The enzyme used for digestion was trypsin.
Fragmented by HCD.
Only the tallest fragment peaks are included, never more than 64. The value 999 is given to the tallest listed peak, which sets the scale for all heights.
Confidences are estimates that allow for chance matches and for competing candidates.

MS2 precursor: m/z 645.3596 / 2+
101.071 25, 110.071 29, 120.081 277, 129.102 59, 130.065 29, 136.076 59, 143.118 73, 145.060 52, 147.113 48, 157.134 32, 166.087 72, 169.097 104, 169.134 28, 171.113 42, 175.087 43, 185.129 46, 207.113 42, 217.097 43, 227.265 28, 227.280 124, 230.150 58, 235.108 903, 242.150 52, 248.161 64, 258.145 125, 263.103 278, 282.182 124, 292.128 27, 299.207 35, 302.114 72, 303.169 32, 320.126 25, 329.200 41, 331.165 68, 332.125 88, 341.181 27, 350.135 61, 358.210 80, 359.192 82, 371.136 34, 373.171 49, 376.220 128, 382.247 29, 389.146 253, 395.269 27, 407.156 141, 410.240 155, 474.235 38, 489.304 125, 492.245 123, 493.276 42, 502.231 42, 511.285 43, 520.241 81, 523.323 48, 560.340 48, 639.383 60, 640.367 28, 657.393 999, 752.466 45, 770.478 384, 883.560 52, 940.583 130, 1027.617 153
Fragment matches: 101.071 (immonium Q), 120.081 (immonium F), 129.102 (y1-H2O), 143.118 (int GI-CO), 145.060 (int SG), 147.113 (y1), 157.134 (int AL-CO), 169.097 (int PA), 171.113 (int GI), 185.129 (int AL), 230.150 (y2-H2O), 235.108 (a2), 242.150 (int LQ), 248.161 (y2), 258.145 (int SGI), 263.103 (b2), 282.182 (int IPA), 292.128 (int FSG), 329.200 (y6++), 332.125 (b3-H2O), 350.135 (b3), 358.210 (y3-H2O), 359.192 (y3-NH3), 376.220 (y3), 389.146 (b4-H2O), 407.156 (b4), 410.240 (int PALQ), 489.304 (y4), 492.245 (a5), 502.231 (b5-H2O), 511.285 (int PALQT), 520.241 (b5), 560.340 (y5), 639.383 (y6-H2O), 640.367 (y6-NH3), 657.393 (y6), 752.466 (y7-H2O), 770.478 (y7), 883.560 (y8), 940.583 (y9), 1027.617 (y10)
Peptide: DFSGIIPALQTK (high)
Modified residues: none
Elemental formula: C59H96N14O18
Theoretical neutral mass: 1288.7027 Da